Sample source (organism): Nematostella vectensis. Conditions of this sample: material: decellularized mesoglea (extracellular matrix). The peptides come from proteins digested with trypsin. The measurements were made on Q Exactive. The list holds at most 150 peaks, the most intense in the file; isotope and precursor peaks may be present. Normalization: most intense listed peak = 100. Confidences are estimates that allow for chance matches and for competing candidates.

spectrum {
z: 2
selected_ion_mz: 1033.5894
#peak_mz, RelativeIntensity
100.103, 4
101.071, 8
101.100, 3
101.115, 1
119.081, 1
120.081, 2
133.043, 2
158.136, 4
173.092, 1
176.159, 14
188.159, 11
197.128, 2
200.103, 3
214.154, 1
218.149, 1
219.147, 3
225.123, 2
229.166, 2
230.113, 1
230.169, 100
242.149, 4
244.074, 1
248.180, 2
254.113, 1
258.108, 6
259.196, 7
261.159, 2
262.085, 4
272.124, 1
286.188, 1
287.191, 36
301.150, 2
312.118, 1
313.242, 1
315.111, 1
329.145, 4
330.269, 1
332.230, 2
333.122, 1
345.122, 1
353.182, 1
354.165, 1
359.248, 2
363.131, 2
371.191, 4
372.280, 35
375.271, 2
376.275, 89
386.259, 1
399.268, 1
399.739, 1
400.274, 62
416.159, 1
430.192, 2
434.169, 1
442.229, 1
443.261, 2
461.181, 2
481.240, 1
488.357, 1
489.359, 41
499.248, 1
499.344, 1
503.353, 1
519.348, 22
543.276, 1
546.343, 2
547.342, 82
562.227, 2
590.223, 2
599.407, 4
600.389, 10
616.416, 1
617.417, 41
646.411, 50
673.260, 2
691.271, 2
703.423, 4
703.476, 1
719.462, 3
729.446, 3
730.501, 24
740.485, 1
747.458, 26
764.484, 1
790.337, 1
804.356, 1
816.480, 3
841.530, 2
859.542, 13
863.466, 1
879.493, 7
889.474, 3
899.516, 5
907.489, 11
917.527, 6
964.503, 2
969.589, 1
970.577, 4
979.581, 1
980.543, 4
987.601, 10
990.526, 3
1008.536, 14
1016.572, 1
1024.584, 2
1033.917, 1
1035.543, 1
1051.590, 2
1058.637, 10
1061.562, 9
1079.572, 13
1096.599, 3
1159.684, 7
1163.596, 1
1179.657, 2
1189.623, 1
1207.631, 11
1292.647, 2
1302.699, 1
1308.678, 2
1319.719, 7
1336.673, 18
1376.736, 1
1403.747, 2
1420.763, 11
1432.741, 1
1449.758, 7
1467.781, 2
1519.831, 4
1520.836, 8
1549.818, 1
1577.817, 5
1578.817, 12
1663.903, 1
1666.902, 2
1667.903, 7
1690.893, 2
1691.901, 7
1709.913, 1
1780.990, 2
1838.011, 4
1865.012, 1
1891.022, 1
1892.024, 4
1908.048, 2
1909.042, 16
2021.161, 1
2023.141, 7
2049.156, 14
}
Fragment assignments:
376.275 y1
489.359 y2
617.417 y3
730.501 y4
859.542 y5
987.601 y6
1058.637 y7
1159.684 y8
1319.719 y9
1420.763 y10
1519.831 y11
1666.902 y12
287.191 b1
400.274 b2
547.342 b3
646.411 b4
747.458 b5
907.489 b6
1008.536 b7
1079.572 b8
1207.631 b9
1336.673 b10
1449.758 b11
1577.817 b12
1690.893 b13
359.248 y1-NH3
599.407 y3-H2O
600.389 y3-NH3
841.530 y5-H2O
969.589 y6-H2O
970.577 y6-NH3
1302.699 y9-NH3
1403.747 y10-NH3
729.446 b5-H2O
889.474 b6-H2O
990.526 b7-H2O
1061.562 b8-H2O
1189.623 b9-H2O
1432.741 b11-NH3
259.196 a1
372.280 a2
519.348 a3
719.462 a5
879.493 a6
980.543 a7
1308.678 a10
1549.818 a12
1024.584 prec-H2O++
173.092 internal-TA
200.103 internal-AQ
214.154 internal-IQ-CO
230.113 internal-QE-CO
242.149 internal-IQ
244.074 internal-TC[Carbamidomethyl]-H2O
258.108 internal-QE
261.159 internal-LF
262.085 internal-TC[Carbamidomethyl]
301.150 internal-TAQ
315.111 internal-C[Carbamidomethyl]TA-H2O
329.145 internal-AQE
333.122 internal-C[Carbamidomethyl]TA
345.122 internal-TC[Carbamidomethyl]T-H2O
353.182 internal-QEI-H2O
363.131 internal-TC[Carbamidomethyl]T
371.191 internal-QEI
430.192 internal-TAQE
434.169 internal-TC[Carbamidomethyl]TA
442.229 internal-AQEI
461.181 internal-C[Carbamidomethyl]TAQ
499.248 internal-QEIQ
101.071 Q immonium
120.081 F immonium
133.043 C(cam) immonium
230.169 cleaved tag
Call: [TMT6plex]-GLFVTC[Carbamidomethyl]TAQEIQIK[TMT6plex]
Assignment confidence: almost certain, 99%
Other contenders: nothing close
Mods: a TMT 6/10/11-plex tag on the N-terminus, carbamidomethylation on C6 and a TMT 6/10/11-plex tag on K14; Formula: C87[13C]8H158N20[15N]2O26S; Theoretical neutral mass: 2065.1647 Da; Precursor mass error: -0.2 ppm; Explained intensity: 80%; Cleavages seen: 13 of 13; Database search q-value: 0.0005; Taxon: Nematostella vectensis; Order not shown by the fragments: none